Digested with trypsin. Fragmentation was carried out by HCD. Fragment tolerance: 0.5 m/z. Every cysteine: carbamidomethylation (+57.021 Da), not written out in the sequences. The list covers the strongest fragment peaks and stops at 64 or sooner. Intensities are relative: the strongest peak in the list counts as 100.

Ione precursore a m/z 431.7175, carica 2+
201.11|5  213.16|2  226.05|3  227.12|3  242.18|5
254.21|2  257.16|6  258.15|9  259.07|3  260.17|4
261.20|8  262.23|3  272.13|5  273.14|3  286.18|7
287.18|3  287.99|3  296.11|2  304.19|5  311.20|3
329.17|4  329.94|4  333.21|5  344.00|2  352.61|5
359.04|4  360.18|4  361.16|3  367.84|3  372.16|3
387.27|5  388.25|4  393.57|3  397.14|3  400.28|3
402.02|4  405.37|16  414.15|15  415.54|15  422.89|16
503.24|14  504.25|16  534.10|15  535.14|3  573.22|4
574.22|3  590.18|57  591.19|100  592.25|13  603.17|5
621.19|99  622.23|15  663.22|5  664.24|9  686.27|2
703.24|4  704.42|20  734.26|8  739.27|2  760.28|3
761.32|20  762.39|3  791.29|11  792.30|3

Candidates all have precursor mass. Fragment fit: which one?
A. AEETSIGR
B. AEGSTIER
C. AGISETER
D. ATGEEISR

Chosen: C (AGISETER). Matches (b and y ions) = 3 for A, 4 for B, 10 for C and 4 for D.

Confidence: confident
Ions assigned: 242.18 = b3, 304.19 = y2, 329.17 = b4, 422.89 = precursor-H2O 2+, 534.10 = y4, 535.14 = y4 M+1, 603.17 = y5-H2O, 621.19 = y5, 622.23 = y5 M+1, 734.26 = y6, 791.29 = y7, 792.30 = y7 M+1